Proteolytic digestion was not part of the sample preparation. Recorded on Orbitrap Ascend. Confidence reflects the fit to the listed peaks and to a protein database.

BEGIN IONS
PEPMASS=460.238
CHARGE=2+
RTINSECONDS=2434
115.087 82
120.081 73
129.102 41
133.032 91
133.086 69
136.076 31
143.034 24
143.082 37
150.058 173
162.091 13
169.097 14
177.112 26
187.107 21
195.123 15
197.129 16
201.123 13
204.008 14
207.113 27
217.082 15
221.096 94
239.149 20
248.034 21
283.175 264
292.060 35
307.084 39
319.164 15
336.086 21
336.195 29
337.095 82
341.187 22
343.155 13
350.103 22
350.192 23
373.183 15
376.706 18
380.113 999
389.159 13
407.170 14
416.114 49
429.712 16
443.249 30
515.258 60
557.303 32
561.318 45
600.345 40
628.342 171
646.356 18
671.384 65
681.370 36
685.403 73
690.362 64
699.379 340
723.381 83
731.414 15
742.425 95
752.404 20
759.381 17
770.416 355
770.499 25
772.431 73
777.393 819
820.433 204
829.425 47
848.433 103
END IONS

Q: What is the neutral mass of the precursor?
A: Computed: 918.461 Da. Method: (m/z − 1.00728) × 2.

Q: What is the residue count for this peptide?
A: Number of residues: 9.

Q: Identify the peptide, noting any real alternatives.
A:
#1 AASERLAAM	99%

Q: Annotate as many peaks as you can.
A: 115.087 (a2+) | 143.082 (b2+) | 150.058 (y1+) | 217.082 (internal-SE) | 221.096 (y2+) | 341.187 (b7-H2O++) | 350.192 (b7++) | 373.183 (internal-SER) | 376.706 (b8-H2O++) | 515.258 (b5+) | 561.318 (y5+) | 600.345 (a6+) | 628.342 (b6+) | 671.384 (a7+) | 681.370 (b7-H2O+) | 690.362 (y6+) | 699.379 (b7+) | 742.425 (a8+) | 752.404 (b8-H2O+) | 759.381 (y7-H2O+) | 770.416 (b8+) | 777.393 (y7+) | 848.433 (y8+)

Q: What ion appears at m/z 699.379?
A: m/z: 699.379 | Ion: b7+ | Description: the first 7 residues (AASERLA), charge 1+

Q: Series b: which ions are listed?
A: b2, b5, b6, b7 and b8.

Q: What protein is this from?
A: Nuclear receptor-interacting protein 1 (NRIP1, P48552), residues 293 to 301.

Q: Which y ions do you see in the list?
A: y1, y2, y5, y6, y7 and y8.